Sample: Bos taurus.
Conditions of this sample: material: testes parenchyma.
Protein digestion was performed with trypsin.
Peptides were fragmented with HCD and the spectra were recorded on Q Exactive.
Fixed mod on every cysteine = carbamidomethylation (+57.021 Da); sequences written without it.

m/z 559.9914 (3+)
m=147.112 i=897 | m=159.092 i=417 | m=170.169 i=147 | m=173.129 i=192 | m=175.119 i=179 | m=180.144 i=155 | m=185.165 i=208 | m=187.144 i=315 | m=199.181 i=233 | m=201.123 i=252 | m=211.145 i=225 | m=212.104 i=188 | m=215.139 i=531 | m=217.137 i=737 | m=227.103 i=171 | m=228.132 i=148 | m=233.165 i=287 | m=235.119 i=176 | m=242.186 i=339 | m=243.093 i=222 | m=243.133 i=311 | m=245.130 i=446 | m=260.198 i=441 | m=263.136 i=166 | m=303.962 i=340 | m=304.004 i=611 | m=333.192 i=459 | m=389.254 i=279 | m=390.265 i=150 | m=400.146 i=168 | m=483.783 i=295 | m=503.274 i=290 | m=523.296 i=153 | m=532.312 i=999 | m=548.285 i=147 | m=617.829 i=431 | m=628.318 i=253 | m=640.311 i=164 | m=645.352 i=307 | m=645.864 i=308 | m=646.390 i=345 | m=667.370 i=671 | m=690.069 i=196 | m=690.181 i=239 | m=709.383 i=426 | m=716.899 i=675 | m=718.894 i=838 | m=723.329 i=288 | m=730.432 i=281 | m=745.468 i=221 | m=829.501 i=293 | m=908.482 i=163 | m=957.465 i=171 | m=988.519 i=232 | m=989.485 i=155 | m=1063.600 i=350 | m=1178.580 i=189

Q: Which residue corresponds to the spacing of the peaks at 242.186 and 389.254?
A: The separation is 147.068, consistent with phenylalanine (F) at residue mass 147.068.

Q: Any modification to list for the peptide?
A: No, there is none to report.

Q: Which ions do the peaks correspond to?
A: 147.112 y1, 260.198 y2, 730.432 y6, 829.501 y7, 483.783 y8++, 532.312 y9++, 645.352 y11++, 718.894 y12++, 242.186 b2, 389.254 b3

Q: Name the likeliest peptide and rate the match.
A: LKFPEPHVVLEELK
Certainty: 0.99

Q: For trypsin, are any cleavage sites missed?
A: The count is 1, after K2.

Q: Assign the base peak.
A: At m/z 532.312 the ion is y9++, which denotes the last 9 residues (PHVVLEELK), charge 2+.